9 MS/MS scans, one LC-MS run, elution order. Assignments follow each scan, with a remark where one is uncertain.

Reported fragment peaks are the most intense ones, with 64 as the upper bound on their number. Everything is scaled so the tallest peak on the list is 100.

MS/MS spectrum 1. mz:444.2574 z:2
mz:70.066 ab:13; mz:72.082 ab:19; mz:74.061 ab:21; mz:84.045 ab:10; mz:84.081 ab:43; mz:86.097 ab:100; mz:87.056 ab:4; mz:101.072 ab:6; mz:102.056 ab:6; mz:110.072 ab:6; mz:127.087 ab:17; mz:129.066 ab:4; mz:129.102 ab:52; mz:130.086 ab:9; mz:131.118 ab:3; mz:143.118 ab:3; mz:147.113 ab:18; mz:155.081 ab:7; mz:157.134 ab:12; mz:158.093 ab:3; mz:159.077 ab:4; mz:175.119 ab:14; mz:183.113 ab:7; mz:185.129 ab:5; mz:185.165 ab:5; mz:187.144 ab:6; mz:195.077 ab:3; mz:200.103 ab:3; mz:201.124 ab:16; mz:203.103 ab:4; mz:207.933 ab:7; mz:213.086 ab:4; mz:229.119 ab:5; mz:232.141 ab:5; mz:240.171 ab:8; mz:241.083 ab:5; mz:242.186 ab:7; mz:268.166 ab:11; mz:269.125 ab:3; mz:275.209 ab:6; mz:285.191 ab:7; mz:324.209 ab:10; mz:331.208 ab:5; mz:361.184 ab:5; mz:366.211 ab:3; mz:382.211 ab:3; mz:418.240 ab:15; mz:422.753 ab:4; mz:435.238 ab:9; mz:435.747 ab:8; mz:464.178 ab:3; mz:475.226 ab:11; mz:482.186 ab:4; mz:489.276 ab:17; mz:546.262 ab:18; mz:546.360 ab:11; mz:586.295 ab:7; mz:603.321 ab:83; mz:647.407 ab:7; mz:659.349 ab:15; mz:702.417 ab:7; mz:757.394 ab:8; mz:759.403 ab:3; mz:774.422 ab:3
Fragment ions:
175.119: y1+
232.141: y2+
331.208: y3+
418.240: y4+
489.276: y5+
603.321: y6+
774.422: y7+
285.191: b2+
158.093: y1-NH3+
586.295: y6-NH3+
757.394: y7-NH3+
268.166: b2-NH3+
382.211: b3-NH3+
435.747: precursor-NH3++
159.077: int AS
72.082: Imm-V
86.097: Imm-L/I
87.056: Imm-N
Suggested sequence: LK(carb)NASVGR (very likely, 90%)

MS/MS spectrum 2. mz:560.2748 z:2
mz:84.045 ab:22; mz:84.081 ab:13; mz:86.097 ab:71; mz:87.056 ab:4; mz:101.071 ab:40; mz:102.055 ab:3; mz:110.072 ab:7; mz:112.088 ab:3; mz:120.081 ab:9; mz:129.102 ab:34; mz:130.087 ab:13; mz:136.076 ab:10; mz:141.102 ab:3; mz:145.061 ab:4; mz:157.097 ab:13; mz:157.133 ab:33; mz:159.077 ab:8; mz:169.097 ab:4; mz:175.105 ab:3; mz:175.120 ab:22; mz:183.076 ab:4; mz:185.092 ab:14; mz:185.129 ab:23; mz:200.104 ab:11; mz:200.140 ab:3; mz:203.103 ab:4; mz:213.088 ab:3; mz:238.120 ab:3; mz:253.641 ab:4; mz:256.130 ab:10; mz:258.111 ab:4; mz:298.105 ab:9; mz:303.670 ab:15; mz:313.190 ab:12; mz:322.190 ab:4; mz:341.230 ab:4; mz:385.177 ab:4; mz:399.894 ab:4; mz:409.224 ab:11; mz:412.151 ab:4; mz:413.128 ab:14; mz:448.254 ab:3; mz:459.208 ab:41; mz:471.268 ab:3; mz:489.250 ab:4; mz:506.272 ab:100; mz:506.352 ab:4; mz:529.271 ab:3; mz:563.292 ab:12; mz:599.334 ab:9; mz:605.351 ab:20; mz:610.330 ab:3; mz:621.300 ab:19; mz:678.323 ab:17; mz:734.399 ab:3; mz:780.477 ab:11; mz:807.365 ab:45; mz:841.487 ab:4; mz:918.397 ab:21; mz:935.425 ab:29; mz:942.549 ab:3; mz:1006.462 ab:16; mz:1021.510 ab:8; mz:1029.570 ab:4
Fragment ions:
175.120: y1+
322.190: y2+
409.224: y3+
506.272: y4+
253.641: y4++
621.300: y5+
807.365: y6+
935.425: y7+
1006.462: y8+
185.129: b2+
313.190: b3+
489.250: y4-NH3+
918.397: y7-NH3+
459.208: y7-H2O++
157.133: a2+
157.097: int PS-CO
185.092: int PS
200.104: int AQ
213.088: int DP
84.045: Imm-Q-NH3
86.097: Imm-L/I
101.071: Imm-Q
112.088: Imm-R-NH3
120.081: Imm-F
Suggested sequence: LAQE(cam)DPSFR (toss-up, 40%) or LAQED(cam)PSFR (long shot, 35%) or none of these (long shot, 25%)

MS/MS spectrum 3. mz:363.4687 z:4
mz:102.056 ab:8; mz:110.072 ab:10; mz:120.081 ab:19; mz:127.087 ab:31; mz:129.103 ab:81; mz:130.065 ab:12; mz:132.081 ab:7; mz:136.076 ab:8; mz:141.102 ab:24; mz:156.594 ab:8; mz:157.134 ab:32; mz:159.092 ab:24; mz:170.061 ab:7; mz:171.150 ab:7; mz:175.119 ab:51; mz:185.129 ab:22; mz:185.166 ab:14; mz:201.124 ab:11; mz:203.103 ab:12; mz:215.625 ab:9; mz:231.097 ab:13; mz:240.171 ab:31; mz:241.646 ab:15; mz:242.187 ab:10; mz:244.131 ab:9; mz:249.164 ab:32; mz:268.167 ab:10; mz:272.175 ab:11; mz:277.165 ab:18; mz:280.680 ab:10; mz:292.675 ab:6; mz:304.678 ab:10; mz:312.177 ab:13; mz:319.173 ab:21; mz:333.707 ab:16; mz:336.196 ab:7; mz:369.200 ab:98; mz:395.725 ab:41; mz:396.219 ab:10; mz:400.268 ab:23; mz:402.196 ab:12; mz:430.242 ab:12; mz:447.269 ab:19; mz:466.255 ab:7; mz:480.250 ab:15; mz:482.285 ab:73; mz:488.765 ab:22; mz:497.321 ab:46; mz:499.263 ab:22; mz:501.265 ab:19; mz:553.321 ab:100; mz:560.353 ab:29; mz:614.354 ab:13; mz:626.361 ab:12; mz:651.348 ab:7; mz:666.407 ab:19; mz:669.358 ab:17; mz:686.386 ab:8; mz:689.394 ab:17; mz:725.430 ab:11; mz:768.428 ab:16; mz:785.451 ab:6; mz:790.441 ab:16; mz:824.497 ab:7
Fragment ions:
175.119: y1+
312.177: y2+
156.594: y2++
369.200: y3+
482.285: y4+
241.646: y4++
553.321: y5+
277.165: y5++
666.407: y6+
333.707: y6++
242.187: b2+
686.386: b6+
785.451: b7+
669.358: b6-NH3+
768.428: b7-NH3+
501.265: int IK(carb)DT
110.072: Imm-H
Suggested sequence: KIK(carb)DTGVIALGHR (very likely, 85%) or none of these (long shot, 15%)

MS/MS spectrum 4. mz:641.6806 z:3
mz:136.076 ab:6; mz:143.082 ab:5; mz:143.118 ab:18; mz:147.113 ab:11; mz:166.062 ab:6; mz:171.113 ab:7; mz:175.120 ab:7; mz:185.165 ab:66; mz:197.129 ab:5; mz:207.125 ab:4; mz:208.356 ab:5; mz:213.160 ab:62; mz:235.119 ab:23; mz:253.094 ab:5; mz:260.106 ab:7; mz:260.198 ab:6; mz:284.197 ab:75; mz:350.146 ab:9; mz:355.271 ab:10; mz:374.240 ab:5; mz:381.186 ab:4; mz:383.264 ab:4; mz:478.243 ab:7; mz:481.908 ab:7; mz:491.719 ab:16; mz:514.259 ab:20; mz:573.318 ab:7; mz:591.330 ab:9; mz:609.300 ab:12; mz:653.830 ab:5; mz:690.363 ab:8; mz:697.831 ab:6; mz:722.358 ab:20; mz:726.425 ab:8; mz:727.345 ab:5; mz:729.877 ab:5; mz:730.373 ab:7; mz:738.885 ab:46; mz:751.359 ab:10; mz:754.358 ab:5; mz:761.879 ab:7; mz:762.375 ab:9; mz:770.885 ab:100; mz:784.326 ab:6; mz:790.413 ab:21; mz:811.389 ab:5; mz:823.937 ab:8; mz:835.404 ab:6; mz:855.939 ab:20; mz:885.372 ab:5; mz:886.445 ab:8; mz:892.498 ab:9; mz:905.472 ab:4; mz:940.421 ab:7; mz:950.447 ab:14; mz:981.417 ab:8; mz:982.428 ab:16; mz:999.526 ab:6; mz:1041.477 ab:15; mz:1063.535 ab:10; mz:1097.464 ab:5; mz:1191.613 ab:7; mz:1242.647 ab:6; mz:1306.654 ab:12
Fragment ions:
147.113: y1+
260.198: y2+
374.240: y3+
790.413: y7+
950.447: y8+
1306.654: y11+
653.830: y11++
722.358: y12++
770.885: y13++
855.939: y15++
905.472: y16++
213.160: b2+
284.197: b3+
383.264: b4+
886.445: y8-CH4SO+
1242.647: y11-CH4SO+
690.363: y12-CH4SO++
738.885: y13-CH4SO++
761.879: y13-H2O++
762.375: y13-NH3++
823.937: y15-CH4SO++
185.165: a2+
355.271: a4+
143.118: int VA-CO
171.113: int VA
197.129: int VP
207.125: int PH-CO
235.119: int PH
260.106: int VC(cam)
591.330: int PHD(me)KV
751.359: int PHD(me)KVC(cam)
Suggested sequence: LVAVPHD(me)KVC(cam)PM(ox)TANLK (toss-up, 50%) or LVAVPHDK(me)VC(cam)PM(ox)TANLK (long shot, 30%) or none of these (long shot, 20%)

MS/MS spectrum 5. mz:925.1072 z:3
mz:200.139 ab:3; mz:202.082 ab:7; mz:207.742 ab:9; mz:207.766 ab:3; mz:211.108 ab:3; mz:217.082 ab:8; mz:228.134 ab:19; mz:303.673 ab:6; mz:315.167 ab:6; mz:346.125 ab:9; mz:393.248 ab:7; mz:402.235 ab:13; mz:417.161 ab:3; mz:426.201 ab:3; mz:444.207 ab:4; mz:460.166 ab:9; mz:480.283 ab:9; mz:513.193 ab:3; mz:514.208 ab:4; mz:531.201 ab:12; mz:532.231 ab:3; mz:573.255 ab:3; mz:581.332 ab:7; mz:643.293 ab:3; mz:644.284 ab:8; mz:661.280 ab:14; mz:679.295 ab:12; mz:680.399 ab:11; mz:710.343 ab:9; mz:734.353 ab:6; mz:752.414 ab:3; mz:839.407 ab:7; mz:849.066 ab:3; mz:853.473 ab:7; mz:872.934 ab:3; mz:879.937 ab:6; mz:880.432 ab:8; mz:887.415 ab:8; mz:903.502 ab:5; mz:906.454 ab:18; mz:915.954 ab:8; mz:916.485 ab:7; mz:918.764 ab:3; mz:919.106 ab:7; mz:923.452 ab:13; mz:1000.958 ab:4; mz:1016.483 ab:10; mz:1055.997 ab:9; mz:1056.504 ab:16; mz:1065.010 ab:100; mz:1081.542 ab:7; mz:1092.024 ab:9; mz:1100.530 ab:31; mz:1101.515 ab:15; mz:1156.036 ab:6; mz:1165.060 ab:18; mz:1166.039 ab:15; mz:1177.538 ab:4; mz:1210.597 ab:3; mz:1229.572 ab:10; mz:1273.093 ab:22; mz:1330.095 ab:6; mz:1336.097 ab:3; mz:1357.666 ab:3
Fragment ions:
402.235: y4+
752.414: y7+
853.473: y8+
1081.542: y11+
1210.597: y12+
1357.666: y13+
879.937: y17++
923.452: y18++
1016.483: y19++
1065.010: y20++
1100.530: y21++
1165.060: y22++
1229.572: y23++
1273.093: y24++
849.066: y24+++
1330.095: y25++
228.134: b2+
315.167: b3+
444.207: b4+
573.255: b5+
644.284: b6+
1055.997: y20-H2O++
1056.504: y20-NH3++
1092.024: y21-NH3++
1156.036: y22-H2O++
211.108: b2-NH3+
426.201: b4-H2O+
1177.538: b22-NH3++
200.139: a2+
918.764: precursor-H2O+++
919.106: precursor-NH3+++
202.082: int NS
217.082: int SE
346.125: int SEE
417.161: int SEEA
460.166: int NSEE
880.432: y17++ M+1
Suggested sequence: INSEEAPWSSGKEFEGGNTGHRPGTK via the M+1 peak (near certain, 99%)

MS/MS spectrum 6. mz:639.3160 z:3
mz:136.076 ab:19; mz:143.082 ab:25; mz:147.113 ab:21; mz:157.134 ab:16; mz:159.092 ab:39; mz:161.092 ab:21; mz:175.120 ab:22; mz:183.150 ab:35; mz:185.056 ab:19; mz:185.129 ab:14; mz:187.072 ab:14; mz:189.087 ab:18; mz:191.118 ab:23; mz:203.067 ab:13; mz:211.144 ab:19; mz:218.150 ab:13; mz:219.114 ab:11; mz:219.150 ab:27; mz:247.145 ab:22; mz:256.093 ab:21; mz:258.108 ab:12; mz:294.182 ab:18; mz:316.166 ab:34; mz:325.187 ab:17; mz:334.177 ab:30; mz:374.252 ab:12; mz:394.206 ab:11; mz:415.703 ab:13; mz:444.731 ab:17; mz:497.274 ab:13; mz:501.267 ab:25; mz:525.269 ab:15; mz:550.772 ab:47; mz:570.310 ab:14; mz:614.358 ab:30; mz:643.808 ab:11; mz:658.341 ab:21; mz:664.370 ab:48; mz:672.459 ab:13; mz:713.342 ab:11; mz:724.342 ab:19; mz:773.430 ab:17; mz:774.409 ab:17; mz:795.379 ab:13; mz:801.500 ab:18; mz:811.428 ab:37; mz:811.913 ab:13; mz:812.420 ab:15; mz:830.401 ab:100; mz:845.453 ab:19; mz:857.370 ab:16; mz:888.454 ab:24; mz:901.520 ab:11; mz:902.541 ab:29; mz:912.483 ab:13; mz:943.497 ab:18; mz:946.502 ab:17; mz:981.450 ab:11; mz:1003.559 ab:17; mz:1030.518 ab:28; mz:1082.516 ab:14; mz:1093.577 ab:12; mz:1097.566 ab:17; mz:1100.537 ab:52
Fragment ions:
175.120: y1+
374.252: y3+
773.430: y7+
888.454: y8+
444.731: y8++
1100.537: y10+
550.772: y10++
643.808: y11++
219.114: b2+
316.166: b3+
1082.516: y10-H2O+
191.118: a2+
325.187: int PLN
159.092: Imm-W
Suggested sequence: FAPLNSWPDN(deam)GNLDKAR (very likely, 85%) or FAPLNSWPDNGN(deam)LDKAR (long shot, 10%)

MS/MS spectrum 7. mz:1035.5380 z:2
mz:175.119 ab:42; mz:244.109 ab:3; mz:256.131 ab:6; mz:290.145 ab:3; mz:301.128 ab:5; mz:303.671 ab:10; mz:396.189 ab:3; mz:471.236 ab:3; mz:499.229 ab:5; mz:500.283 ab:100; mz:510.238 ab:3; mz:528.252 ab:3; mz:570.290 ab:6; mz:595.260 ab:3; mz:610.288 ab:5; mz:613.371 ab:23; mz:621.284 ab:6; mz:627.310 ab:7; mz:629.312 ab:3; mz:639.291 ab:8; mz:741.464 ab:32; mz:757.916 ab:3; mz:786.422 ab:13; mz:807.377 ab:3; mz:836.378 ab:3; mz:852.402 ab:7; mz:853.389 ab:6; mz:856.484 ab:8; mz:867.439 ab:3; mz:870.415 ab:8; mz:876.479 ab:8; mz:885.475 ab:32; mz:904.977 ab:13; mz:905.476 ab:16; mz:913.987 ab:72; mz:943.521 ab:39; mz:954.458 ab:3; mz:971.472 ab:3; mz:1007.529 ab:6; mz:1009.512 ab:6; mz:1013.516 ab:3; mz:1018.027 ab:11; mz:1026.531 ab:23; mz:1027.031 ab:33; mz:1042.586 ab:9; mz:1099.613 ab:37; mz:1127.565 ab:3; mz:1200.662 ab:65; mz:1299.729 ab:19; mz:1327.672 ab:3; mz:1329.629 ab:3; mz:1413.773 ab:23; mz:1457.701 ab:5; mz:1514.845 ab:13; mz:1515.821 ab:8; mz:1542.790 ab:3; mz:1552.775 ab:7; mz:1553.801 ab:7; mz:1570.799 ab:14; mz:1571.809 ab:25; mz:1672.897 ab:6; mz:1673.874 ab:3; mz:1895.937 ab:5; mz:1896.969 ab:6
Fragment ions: nothing assigned
Suggested sequence: no reliable match

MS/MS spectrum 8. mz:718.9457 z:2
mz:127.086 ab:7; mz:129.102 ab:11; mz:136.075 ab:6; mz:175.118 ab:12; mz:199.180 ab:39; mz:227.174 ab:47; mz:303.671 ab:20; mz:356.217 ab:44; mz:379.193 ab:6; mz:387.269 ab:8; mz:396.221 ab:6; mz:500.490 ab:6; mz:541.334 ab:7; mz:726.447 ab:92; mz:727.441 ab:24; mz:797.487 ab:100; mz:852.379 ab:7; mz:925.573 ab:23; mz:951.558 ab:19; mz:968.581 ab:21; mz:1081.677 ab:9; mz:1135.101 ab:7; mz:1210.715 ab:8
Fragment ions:
175.118: y1+
387.269: y3+
726.447: y6+
797.487: y7+
968.581: y8+
1081.677: y9+
541.334: y9++
1210.715: y10+
227.174: b2+
356.217: b3+
951.558: y8-NH3+
199.180: a2+
Suggested sequence: LLELK(carb)APEIIVR (very likely, 90%)

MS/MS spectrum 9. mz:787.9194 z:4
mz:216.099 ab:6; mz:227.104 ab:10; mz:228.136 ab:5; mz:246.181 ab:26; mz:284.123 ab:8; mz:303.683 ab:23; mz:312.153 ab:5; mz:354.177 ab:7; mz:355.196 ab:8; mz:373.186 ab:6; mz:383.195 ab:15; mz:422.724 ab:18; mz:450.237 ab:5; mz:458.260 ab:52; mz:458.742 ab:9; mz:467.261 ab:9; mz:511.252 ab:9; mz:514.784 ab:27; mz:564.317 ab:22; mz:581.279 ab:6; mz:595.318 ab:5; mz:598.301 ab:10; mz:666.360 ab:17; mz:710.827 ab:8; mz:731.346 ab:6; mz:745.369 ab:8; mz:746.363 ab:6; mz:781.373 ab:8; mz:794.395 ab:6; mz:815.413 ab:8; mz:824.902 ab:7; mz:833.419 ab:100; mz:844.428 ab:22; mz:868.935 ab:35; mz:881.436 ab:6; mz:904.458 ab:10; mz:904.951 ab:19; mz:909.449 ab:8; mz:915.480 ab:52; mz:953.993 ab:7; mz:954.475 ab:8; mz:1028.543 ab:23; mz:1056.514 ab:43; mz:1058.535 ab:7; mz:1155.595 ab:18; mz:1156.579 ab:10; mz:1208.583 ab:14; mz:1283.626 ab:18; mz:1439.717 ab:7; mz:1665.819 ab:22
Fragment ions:
246.181: y2+
458.260: y4+
595.318: y5+
666.360: y6+
781.373: y7+
909.449: y8+
1056.514: y9+
1155.595: y10+
1283.626: y11+
1439.717: y13+
1665.819: y15+
833.419: y15++
868.935: y16++
904.458: y17++
953.993: y18++
312.153: b3+
383.195: b4+
1058.535: b10+
824.902: y15-NH3++
794.395: b8-H2O+
355.196: a4+
227.104: int PE
228.136: int NI
284.123: int PEG
354.177: int PAAN
467.261: int PAANI
511.252: int PEGVQ
598.301: int PAANIM
Suggested sequence: N(deam)VPAANIMFVALVAAPEGVQVFQDAHPDVK (likely, 65%) or NVPAANIMFVALVAAPEGVQVFQDAHPDVK via the M+1 peak (long shot, 15%) or none of these (long shot, 20%)

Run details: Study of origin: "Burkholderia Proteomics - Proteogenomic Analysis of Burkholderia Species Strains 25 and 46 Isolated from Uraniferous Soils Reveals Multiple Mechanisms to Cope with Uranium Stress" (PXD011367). Sampled organism(s): Burkholderia sp. H5.7(2011). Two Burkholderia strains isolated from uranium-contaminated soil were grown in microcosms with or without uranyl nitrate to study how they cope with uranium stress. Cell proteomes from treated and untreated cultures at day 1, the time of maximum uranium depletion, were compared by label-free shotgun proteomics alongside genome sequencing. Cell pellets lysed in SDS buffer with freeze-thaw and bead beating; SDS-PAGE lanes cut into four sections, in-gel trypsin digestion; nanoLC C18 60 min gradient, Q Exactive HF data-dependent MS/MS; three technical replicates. Sample details: strain: SRS-46; genome: SAMN08567954; material: cells; treatment: uranyl nitrate; dose: 1000 µM uranium; time: 1 day; medium: 4 M medium with 0.04% yeast extract. Proteins were digested with trypsin.